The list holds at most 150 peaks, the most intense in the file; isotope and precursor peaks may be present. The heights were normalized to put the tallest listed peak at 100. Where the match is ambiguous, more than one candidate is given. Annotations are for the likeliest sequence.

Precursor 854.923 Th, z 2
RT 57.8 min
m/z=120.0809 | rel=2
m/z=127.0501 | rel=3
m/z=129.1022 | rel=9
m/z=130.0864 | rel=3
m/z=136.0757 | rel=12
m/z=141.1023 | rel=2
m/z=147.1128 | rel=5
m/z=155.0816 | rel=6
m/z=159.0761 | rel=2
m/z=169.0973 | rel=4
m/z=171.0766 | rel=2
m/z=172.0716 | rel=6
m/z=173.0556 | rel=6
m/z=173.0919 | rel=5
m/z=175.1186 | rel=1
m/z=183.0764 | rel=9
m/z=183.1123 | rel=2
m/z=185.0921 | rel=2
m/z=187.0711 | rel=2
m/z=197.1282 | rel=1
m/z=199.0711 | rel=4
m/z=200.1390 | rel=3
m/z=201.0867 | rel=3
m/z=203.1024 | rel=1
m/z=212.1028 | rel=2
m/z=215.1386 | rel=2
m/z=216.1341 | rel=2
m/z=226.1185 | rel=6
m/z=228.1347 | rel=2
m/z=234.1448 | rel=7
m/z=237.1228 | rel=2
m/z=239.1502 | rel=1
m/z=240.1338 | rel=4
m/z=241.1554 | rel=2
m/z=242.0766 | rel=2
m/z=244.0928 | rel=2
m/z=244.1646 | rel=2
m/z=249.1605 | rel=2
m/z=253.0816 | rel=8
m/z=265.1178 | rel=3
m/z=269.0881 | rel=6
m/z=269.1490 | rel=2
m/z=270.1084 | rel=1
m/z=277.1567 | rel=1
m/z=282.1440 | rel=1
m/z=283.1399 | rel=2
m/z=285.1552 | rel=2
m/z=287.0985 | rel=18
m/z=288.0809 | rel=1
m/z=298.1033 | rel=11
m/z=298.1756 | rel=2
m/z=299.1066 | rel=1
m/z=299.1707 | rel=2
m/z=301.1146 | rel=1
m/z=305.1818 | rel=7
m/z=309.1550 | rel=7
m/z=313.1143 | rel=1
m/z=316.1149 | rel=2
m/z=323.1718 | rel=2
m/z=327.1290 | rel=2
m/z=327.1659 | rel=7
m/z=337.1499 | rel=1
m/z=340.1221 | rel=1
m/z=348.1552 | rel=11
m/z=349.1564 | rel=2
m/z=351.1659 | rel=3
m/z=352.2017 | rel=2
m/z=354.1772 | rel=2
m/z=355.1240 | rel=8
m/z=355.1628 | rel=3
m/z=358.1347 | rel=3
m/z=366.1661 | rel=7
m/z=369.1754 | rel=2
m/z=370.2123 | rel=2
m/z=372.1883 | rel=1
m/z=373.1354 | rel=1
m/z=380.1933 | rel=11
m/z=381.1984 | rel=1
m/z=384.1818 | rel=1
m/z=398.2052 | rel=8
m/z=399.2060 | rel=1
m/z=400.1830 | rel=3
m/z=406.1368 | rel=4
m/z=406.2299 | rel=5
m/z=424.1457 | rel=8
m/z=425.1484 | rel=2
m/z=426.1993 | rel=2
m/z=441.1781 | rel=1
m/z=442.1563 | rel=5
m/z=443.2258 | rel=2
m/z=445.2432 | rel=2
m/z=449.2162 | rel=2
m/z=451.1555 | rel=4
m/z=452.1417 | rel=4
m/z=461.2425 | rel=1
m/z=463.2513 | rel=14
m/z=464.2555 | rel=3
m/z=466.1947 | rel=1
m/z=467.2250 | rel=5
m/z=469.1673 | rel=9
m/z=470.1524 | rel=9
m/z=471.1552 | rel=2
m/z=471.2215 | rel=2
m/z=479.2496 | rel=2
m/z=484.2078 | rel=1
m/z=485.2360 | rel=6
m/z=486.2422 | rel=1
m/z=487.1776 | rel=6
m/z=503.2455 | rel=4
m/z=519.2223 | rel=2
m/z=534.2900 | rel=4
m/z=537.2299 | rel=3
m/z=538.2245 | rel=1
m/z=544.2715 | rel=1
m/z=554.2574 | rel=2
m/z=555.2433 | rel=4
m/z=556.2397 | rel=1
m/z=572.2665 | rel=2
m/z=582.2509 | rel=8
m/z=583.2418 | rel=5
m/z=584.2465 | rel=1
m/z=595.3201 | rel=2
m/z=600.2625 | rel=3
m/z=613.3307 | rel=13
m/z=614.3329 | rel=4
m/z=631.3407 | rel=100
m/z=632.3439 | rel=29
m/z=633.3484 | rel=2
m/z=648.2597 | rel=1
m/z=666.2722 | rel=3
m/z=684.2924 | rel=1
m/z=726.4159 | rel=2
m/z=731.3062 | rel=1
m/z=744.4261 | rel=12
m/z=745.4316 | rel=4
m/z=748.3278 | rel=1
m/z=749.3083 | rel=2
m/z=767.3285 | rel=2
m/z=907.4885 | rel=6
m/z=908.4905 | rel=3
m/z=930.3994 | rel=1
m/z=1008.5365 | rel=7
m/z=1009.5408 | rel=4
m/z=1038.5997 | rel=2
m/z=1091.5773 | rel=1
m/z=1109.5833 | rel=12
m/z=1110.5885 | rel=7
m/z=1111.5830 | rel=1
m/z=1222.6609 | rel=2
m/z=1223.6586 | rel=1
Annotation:
129.10	y1-H2O
130.09	y1-NH3
136.08	immonium Y
141.10	internal PA-CO
147.11	y1
159.08	internal GT
169.10	internal PA
172.07	internal GN
173.06	internal N[Deamidated]G
173.09	a2
183.08	b2-H2O
185.09	internal TT-H2O
187.07	internal AN[Deamidated]
197.13	internal IT-H2O
200.14	internal NI-CO
201.09	b2
203.10	internal TT
215.14	internal IT
216.13	y2-H2O
226.12	internal PAG
228.13	internal NI
234.14	y2
237.12	internal TY-CO
244.09	internal AN[Deamidated]G
249.16	internal YI-CO
265.12	internal TY
277.16	internal YI
285.16	internal GNI
287.10	internal N[Deamidated]GN
298.10	b3-H2O
299.11	b3-H2O isotope
305.18	y3
316.11	b3
327.17	internal PAGT
348.16	internal TTY-H2O
349.16	internal TTY-H2O isotope
355.12	b4-H2O
358.13	internal AN[Deamidated]GN
366.17	internal TTY
373.14	b4
398.21	internal PAGTA
399.21	internal PAGTA isotope
400.18	internal N[Deamidated]GNI
406.23	y4
445.24	y5-H2O
463.25	y5
464.26	y5 isotope
469.17	b5-H2O
470.15	b5-NH3
471.16	b5-NH3 isotope
479.25	internal ITTY
485.24	internal PAGTAS
486.24	internal PAGTAS isotope
487.18	b5
534.29	y6
572.27	a6
582.25	b6-H2O
583.24	b6-NH3
584.25	b6-NH3 isotope
600.26	b6
613.33	y7-H2O
614.33	y7-H2O isotope
631.34	y7
632.34	y7 isotope
633.35	y7 2nd isotope
726.42	y8-H2O
744.43	y8
745.43	y8 isotope
907.49	y9
908.49	y9 isotope
1008.54	y10
1009.54	y10 isotope
1091.58	y11-H2O
1109.58	y11
1110.59	y11 isotope
1111.58	y11 2nd isotope
1222.66	y12
1223.66	y12 isotope
Match: EAN[Deamidated]GNITTYIPAGTASK (prob. 99%)
Modifications: deamidation on N3
Calculated mass: 1707.8315 Da
Bond coverage: 15 of 16
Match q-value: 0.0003
Protein's organism: Treponema denticola

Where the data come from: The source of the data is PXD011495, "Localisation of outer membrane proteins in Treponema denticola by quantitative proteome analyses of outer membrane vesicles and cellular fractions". The sample analysed here came from Treponema denticola ATCC 35405. Experimental condition: strain: ATCC 35405. Digest: trypsin. The experiment used Q Exactive as its mass spectrometer.